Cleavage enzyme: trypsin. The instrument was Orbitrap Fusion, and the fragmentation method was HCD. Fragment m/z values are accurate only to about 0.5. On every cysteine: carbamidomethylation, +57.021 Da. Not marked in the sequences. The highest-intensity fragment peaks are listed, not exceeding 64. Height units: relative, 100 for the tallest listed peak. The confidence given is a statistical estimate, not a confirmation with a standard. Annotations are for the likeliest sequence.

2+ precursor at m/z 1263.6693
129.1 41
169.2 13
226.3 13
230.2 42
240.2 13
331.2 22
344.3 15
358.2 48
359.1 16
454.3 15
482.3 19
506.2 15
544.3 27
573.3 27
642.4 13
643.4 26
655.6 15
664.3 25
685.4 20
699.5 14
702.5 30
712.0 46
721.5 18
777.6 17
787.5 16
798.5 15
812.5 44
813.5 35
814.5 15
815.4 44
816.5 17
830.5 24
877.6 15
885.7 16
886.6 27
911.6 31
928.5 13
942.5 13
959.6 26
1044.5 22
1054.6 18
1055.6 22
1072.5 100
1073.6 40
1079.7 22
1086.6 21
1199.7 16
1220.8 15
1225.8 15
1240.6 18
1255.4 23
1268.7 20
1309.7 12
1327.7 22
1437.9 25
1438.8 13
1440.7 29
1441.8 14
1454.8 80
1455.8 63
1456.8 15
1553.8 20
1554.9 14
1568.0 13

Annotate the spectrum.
[(358.2, "y3"), (544.3, "y5"), (643.4, "y6"), (1086.6, "y10"), (1199.7, "y11"), (1454.8, "y14"), (1568.0, "y15"), (454.3, "b4"), (830.5, "b7"), (959.6, "b8"), (1072.5, "b9"), (1240.6, "b11"), (1327.7, "b12"), (1440.7, "b13"), (1553.8, "b14"), (777.6, "b14++"), (1268.7, "y12-H2O"), (240.2, "b2-H2O"), (812.5, "b7-H2O"), (942.5, "b8-NH3"), (1054.6, "b9-H2O"), (1055.6, "b9-NH3"), (1309.7, "b12-H2O"), (573.3, "a5"), (1044.5, "a9"), (230.2, "y2 or a2"), (359.1, "y3 isotope"), (1073.6, "b9 isotope"), (1441.8, "b13 isotope"), (1455.8, "y14 isotope"), (1554.9, "b14 isotope")]

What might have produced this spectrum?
{"KEPVFNDELPASILCGIVSVKPN": "very high, 99%"}

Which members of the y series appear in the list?
y3, y5, y6, y10, y11, y14 and y15.

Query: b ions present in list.
b4, b7, b8, b9, b11, b12, b13 and b14.

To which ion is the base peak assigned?
The ion at m/z 1072.5 is b9, corresponding to the first 9 residues (KEPVFNDEL), charge 1+.